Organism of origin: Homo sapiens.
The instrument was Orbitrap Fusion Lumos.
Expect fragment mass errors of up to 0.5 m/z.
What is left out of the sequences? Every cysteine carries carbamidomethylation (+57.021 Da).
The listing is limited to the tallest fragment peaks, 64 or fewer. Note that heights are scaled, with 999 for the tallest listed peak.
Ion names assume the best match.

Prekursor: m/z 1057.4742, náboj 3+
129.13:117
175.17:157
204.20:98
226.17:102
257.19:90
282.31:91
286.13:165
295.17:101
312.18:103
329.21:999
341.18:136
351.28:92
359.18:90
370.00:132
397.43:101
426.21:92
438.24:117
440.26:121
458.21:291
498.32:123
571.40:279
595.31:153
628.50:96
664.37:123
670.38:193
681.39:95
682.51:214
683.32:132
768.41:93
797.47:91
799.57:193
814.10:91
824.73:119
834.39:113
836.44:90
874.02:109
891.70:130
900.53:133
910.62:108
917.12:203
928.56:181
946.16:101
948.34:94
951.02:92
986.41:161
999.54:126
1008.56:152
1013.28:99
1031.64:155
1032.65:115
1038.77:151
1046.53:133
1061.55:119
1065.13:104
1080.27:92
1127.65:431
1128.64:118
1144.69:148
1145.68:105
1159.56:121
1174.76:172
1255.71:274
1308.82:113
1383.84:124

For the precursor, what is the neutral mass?
The expression (m/z − 1.00728) × 3 evaluates to 3169.401 Da.

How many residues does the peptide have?
31 amino acid residues.

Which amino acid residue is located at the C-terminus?
Arginine, written R.

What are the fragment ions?
a1 (129.13), y1 (175.17), b2 (286.13), y3 (329.21), b4-H3PO4 (426.21), y4-H2O (440.26), y4 (458.21), y5 (571.40), b5 (595.31), y12++ (628.50), y6 (670.38), y7 (799.57), b8-H3PO4 (834.39), b18-H3PO4++ (874.02), y8 (928.56), b10 (1046.53), b11-H3PO4 (1061.55), y10 (1127.65), y10 13C (1128.64), b11 (1159.56), y12 (1255.71), y14 (1383.84)

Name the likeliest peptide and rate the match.
RES[+79.9663]AAS[+79.9663]GLGGLLEEEGAGAGAAQEEVLEPGR
Conf.: 0.99

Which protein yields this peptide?
182 kDa tankyrase-1-binding protein (TNKS1BP1, Q9C0C2), residues 1471 to 1501.

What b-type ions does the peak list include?
b2, b5, b10 and b11.

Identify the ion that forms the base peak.
m/z 329.21 corresponds to y3, i.e. the last 3 residues (PGR), charge 1+.

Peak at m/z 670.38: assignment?
You are looking at y6 at m/z 670.38, which corresponds to the last 6 residues (VLEPGR), charge 1+.